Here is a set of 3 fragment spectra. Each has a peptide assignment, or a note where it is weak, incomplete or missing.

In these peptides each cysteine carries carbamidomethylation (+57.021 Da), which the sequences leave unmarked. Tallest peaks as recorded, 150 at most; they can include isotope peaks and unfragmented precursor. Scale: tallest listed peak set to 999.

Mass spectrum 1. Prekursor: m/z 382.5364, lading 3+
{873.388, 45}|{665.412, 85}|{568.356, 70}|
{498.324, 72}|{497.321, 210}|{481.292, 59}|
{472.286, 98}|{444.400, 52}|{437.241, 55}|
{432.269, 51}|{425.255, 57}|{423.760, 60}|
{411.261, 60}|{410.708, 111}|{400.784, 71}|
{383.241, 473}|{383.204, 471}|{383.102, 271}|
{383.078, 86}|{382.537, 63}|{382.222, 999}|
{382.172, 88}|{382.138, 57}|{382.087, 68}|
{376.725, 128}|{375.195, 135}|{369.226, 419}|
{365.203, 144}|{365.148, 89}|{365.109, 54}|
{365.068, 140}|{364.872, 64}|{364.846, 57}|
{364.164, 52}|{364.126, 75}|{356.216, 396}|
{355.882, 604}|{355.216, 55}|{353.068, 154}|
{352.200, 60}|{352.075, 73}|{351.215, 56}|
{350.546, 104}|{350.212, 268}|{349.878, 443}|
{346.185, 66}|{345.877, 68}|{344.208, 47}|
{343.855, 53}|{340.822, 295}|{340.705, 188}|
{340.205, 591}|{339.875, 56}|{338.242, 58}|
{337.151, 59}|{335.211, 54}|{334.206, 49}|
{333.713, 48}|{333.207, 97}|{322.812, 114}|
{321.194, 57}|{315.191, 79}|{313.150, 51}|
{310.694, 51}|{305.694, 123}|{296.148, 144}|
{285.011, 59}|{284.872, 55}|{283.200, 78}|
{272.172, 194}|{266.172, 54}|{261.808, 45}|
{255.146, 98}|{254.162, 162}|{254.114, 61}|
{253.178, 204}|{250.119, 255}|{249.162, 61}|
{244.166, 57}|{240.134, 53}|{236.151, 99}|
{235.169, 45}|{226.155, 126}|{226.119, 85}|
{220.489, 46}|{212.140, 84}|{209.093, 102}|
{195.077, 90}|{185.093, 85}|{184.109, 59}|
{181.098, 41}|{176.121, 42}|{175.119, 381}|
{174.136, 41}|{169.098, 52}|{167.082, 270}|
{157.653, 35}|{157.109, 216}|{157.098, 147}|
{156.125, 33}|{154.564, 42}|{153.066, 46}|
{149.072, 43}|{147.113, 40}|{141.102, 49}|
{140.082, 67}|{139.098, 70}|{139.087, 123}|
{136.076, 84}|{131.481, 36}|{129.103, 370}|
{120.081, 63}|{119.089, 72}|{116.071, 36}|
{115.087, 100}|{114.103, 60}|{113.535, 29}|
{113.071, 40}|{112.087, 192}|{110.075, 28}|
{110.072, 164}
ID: SPLRRS[Phospho]PPR
Chance of being right: 98%
Interpreted peaks: 340.21 [b6-98^2] | 349.88 [parent-98^3] | 369.23 [y3] | 175.12 [y1] | 167.08 [b2-18] | 350.21 [parent-98^3 isotope] | 157.11 [y1-18] | 272.17 [y2] | 112.09 [imm. R-17] | 340.71 [b6-98^2 isotope] | 254.16 [y2-18] | 157.10 [a2] | 305.69 [b5^2] | 350.55 [parent-98^3 2nd isotope] | 255.15 [y2-17] | 185.09 [b2] | 382.54 [parent^3] | 352.20 [y3-17] | 351.22 [y3-18] | 432.27 [y7-98^2] | 176.12 [y1 isotope]

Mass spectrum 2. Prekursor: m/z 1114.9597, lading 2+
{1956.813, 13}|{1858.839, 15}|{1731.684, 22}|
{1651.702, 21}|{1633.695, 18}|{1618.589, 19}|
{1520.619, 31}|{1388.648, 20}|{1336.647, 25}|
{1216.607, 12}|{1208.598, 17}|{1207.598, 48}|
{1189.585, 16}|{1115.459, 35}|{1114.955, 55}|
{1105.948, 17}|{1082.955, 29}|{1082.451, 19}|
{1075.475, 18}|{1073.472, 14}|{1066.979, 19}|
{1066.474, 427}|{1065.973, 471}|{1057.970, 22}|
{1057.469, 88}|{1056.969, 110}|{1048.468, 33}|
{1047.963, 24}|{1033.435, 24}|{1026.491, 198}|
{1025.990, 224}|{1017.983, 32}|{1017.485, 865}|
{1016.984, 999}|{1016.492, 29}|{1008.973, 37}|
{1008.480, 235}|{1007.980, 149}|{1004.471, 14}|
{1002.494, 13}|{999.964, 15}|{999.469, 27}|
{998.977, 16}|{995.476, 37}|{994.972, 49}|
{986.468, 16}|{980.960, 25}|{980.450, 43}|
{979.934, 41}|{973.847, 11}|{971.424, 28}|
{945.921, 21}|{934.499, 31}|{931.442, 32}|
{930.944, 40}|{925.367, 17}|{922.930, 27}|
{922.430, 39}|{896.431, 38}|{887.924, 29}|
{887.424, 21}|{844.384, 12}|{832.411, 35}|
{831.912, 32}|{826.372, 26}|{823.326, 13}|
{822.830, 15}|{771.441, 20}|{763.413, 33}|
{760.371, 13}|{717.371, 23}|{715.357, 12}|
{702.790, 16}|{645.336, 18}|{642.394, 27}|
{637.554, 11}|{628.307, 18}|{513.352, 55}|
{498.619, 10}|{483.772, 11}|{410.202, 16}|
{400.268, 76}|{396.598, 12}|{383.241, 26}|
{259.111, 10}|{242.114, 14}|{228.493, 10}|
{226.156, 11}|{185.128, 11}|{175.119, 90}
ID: TAS[Phospho]ETRS[Phospho]EGSEYEEIPKR
Chance of being right: 60%
Lower-ranked matches: TAS[Phospho]ETRSEGS[Phospho]EYEEIPKR (25%); T[Phospho]ASETRS[Phospho]EGSEYEEIPKR (5%); TAS[Phospho]ET[Phospho]RSEGSEYEEIPKR (5%)
Interpreted peaks (best match): 1065.97 [parent-98^2] | 1066.47 [parent-98^2 isotope] | 175.12 [y1] | 400.27 [y3] | 1114.96 [parent^2] | 513.35 [y4] | 1207.60 [y10] | 980.45 [y16-98^2 isotope] | 979.93 [y16-98^2] | 896.43 [y15-98^2] | 832.41 [y14-98^2 isotope] | 1115.46 [parent^2 isotope] | 831.91 [y14-98^2] | 934.50 [y7] | 642.39 [y5] | 383.24 [y3-17] | 980.96 [y16-98^2 2nd isotope] | 1336.65 [y11] | 1731.68 [b15-98] | 771.44 [y6] | 1618.59 [b14-98] | 1066.98 [parent-98^2 2nd isotope] | 628.31 [b6-98] | 1208.60 [y10 isotope] | 1105.95 [parent-18^2] | 1189.59 [y10-18] | 242.11 [b3-98] | 1956.81 [b17-98]

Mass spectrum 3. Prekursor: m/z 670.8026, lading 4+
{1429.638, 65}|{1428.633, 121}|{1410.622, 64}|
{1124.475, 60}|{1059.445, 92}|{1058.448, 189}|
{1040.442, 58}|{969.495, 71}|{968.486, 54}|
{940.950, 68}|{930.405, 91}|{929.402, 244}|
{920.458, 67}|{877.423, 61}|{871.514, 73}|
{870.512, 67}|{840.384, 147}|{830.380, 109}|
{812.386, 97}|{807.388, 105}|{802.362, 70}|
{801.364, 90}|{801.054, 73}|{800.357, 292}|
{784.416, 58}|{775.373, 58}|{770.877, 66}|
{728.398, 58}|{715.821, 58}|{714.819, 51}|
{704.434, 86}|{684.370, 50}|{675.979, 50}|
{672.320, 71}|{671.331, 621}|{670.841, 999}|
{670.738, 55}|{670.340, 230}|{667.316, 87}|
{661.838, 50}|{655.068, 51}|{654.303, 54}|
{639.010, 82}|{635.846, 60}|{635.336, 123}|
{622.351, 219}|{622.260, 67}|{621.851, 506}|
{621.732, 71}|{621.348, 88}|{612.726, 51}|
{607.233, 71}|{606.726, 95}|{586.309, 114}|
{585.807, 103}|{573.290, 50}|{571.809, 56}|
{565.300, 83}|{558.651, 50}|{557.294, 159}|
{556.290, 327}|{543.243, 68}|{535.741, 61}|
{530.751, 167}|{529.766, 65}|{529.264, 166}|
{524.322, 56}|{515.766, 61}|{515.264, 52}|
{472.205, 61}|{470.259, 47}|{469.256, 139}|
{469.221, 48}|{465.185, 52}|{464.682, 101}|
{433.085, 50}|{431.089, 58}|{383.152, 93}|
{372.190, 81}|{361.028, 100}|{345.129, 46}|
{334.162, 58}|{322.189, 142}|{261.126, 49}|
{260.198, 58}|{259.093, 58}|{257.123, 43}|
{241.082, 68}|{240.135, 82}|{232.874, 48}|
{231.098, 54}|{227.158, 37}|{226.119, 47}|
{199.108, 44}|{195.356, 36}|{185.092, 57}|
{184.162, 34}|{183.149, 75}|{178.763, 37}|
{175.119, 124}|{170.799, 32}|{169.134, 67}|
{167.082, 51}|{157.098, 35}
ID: YPES[Phospho]NRTPVKPSSVEEEDSFFR
Chance of being right: 45%
Lower-ranked matches: YPESNRT[Phospho]PVKPSSVEEEDSFFR (45%)
Interpreted peaks (best match): 556.29 [y4] | 800.36 [y6] | 929.40 [y7] | 1058.45 [y8] | 557.29 [y4 isotope] | 322.19 [y2] | 469.26 [y3] | 175.12 [y1] | 1428.63 [y12] | 830.38 [b7-98] | 464.68 [b7^2] | 1059.45 [y8 isotope] | 930.41 [y7 isotope] | 801.36 [y6 isotope] | 802.36 [y6 2nd isotope] | 1429.64 [y12 isotope] | 1410.62 [y12-18] | 1124.48 [b9] | 1040.44 [y8-18] | 465.19 [b7^2 isotope] | 714.82 [y12^2] | 261.13 [b2] | 470.26 [y3 isotope]

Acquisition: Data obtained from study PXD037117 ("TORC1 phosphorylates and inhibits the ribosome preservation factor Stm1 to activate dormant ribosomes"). Species in the dataset: Saccharomyces cerevisiae and Homo sapiens. The study asks how TORC1 controls dormant ribosomes held by the preservation factor Stm1 under rapamycin or nitrogen starvation, and whether TORC1 phosphorylates Stm1 on re-feeding; the mammalian ortholog SERBP1 is also studied. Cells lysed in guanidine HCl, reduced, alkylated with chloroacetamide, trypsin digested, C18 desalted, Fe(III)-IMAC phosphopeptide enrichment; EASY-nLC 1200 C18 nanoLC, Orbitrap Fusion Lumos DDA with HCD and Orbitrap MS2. The spectra were recorded on Orbitrap Fusion Lumos.